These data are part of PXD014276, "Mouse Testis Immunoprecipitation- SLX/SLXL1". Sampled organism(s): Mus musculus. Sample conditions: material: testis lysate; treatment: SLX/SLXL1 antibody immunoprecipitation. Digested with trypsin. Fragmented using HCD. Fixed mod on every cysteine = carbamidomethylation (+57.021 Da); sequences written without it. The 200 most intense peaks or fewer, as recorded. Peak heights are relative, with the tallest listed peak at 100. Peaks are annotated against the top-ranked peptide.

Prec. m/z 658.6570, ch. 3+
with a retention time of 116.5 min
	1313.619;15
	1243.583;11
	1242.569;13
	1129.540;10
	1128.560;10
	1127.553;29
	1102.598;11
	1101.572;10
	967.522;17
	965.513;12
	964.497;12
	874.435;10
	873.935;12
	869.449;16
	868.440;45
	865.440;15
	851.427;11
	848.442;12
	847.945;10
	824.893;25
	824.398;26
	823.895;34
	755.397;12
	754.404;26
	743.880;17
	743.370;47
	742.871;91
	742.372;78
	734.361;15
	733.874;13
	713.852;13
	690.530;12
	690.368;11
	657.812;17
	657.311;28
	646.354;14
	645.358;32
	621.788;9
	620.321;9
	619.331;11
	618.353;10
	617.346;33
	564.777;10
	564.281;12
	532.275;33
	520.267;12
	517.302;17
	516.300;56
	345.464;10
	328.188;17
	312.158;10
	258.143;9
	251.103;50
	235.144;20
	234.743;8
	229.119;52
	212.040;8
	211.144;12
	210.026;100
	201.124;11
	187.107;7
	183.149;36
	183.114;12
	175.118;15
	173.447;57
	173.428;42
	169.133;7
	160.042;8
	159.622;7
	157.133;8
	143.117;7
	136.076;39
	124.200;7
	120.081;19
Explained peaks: 175.118 y1; 516.300 y4; 617.346 y5; 754.404 y6; 868.440 y7; 967.522 y8; 1127.553 y9; 564.281 y9^2; 1242.569 y10; 621.788 y10^2; 1313.619 y11; 713.852 y12^2; 742.372 y13^2; 823.895 y14^2; 229.119 b2; 328.188 b3; 851.427 y7-NH3; 201.124 a2; 136.076 imm(Y); 517.302 y4+i; 618.353 y5+i; 742.871 y13^2+i; 743.370 y13^2+2i; 824.398 y14^2+i; 824.893 y14^2+2i; 869.449 y7+i; 1128.560 y9+i; 1243.583 y10+i
Likeliest peptide: LDVYGLADCVNHTPMLR, 0.99
Mods: only the fixed ones; Molecular formula: C85H136N24O26S2; Calculated monoisotopic mass: 1972.9499 Da; Precursor mass error: -0.4 ppm; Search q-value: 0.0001; Protein's organism: Mus musculus; Observed mass: 1972.949 Da